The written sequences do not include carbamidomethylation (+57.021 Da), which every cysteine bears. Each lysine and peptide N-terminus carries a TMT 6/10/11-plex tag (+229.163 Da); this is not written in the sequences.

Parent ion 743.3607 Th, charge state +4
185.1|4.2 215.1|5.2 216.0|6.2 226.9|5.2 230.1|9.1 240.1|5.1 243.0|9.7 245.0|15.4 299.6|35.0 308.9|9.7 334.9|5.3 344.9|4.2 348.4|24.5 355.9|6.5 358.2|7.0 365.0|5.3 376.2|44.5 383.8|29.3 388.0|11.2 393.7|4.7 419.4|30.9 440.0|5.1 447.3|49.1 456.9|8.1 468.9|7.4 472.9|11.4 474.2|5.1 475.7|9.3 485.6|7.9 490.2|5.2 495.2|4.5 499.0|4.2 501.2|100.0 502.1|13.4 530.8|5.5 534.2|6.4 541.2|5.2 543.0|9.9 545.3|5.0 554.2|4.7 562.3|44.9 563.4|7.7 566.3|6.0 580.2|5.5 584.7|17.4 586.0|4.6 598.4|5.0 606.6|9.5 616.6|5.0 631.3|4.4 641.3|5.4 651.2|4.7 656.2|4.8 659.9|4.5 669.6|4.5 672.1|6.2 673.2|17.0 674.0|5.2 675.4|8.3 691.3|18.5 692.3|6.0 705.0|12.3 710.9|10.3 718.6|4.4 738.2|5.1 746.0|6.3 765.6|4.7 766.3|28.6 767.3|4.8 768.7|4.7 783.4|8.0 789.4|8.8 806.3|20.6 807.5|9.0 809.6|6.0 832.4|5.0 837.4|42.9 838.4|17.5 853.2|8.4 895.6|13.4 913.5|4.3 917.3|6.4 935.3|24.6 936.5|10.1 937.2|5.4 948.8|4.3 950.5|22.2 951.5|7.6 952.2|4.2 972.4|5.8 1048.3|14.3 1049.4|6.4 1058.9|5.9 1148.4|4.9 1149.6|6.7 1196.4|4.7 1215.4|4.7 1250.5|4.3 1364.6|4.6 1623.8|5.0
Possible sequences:
#1 GTLPPAALES[Phospho]SDSANTTIEDEDAK (40%)
#2 GTLPPAALESS[Phospho]DSANTTIEDEDAK (30%)
#3 GTLPPAALESSDS[Phospho]ANTTIEDEDAK (20%)
The site of the modification is ambiguous.
Fragment matches for the first candidate:
| m/z | ion |
|---|---|
| 299.6 | b4 2+ |
| 348.4 | b5 2+ |
| 358.2 | y1-H2O |
| 376.2 | y1 |
| 383.8 | b6 2+ |
| 419.4 | b7 2+ |
| 447.3 | y2 |
| 475.7 | b8 2+ |
| 501.2 | b3 |
| 502.1 | b3 isotope |
| 545.3 | y3-NH3 |
| 562.3 | y3 |
| 563.4 | y3 isotope |
| 598.4 | b4 |
| 691.3 | y4 |
| 692.3 | y4 isotope |
| 766.3 | b6 |
| 767.3 | b6 isotope |
| 806.3 | y5 |
| 807.5 | y5 isotope |
| 837.4 | b7 |
| 838.4 | b7 isotope |
| 917.3 | y6-H2O |
| 935.3 | y6 |
| 950.5 | b8 |
| 951.5 | b8 isotope |
| 1048.3 | y7 |
| 1049.4 | y7 isotope |
| 1149.6 | y8 |
| 1250.5 | y9 |
| 1364.6 | y10 |

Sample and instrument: The analysed material came from Homo sapiens. Experimental condition: material: liver biopsy; clinical group: chronic hepatitis C virus infection; treatment: before and after direct-acting antiviral therapy mixed in TMT plex. Measured on Orbitrap Fusion. Fragments were measured at unit resolution, so match them within 0.5 m/z.